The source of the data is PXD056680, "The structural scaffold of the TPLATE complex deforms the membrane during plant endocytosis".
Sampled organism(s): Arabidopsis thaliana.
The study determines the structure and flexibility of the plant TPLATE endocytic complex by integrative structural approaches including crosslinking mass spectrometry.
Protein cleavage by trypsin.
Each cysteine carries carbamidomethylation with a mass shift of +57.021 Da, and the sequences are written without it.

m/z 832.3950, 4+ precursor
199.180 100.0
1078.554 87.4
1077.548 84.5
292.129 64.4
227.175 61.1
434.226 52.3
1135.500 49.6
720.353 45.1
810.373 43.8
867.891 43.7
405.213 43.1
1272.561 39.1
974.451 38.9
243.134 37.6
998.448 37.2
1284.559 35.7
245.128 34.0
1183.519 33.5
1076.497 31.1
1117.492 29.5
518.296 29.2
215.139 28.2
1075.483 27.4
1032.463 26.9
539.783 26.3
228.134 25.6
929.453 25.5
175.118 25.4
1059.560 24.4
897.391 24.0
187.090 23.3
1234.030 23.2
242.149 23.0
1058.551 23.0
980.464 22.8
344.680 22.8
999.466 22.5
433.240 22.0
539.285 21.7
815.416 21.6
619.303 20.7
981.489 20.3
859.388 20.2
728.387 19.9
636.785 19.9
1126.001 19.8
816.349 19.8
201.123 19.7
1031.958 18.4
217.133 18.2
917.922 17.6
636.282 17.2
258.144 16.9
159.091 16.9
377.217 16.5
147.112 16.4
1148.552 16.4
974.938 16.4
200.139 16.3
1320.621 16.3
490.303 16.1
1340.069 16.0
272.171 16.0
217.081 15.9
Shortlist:
- ILSGFLQTTDTSDNVDSFLHHTFNSDGTEK [0.99]
Modified residues: none | Monoisotopic mass: 3325.5375 Da | Mass error: +4.0 ppm | Matched intensity: 56% | Bonds covered: 18 of 29 | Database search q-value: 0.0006
Marked peaks: y1 (147.112), a2 (199.180), LS internal (201.123), TD internal (217.081), b2 (227.175), LQ internal (242.149), y2-H2O (258.144), SGF internal (292.129), LSGF internal (405.213), y4 (434.226), a5 (490.303), b5 (518.296), y6 (636.282), y11++ (636.785), y14++ (810.373), y15-NH3++ (859.388), y15++ (867.891), y8 (897.391), y17++ (974.451), y9 (998.448), y18++ (1031.958), y18++ 13C (1032.463), b10-H2O (1058.551), b10-H2O 13C (1059.560), y19++ (1075.483), y10-H2O (1117.492), y20++ (1126.001), y10 (1135.500), y21++ (1183.519), y22++ (1234.030), y11 (1272.561), y23++ (1284.559), y24-NH3++ (1340.069)